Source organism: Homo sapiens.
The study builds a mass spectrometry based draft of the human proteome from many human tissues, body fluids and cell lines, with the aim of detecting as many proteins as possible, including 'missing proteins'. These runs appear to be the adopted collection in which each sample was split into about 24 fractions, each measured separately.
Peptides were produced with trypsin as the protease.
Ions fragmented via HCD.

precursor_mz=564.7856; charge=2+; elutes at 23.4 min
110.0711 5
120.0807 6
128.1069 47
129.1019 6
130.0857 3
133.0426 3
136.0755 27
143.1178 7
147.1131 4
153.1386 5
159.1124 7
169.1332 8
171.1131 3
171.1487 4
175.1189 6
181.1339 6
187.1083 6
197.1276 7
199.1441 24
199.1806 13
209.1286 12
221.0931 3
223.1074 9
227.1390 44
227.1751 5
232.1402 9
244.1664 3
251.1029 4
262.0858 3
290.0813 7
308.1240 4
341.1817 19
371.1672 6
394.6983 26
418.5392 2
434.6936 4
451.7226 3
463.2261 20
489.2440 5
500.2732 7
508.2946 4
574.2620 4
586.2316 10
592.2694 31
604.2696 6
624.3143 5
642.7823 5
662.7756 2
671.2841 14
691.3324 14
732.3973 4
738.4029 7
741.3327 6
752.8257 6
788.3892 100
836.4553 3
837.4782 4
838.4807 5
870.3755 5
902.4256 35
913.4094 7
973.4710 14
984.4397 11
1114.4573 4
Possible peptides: {"(+42.01)-IANPVEGSSGR": "confident, 99%"}
Modified residues: acetylation on the N-terminus
Formula: C46H77N15O18
Bonds covered: 8 of 10
Protein: Poly(rC)-binding protein 1 (PCBP1, Q15365)
Protein positions: 315-325
Protein's organism: Homo sapiens
Measured neutral mass: 1127.557 Da
Residues whose order the peaks leave open: G7-S9
Fragment ions:
ion	m/z
y1+	175.1189
y2+	232.1402
y5+	463.2261
y6+	592.2694
y7+	691.3324
y8+	788.3892
y8++	394.6983
y9+	902.4256
y9++	451.7226
y10+	973.4710
b2+	227.1390
b3+	341.1817
y6-H2O+	574.2620
b2-H2O+	209.1286
a1+	128.1069
a2+	199.1441
internal-PV-CO	169.1332
internal-PV	197.1276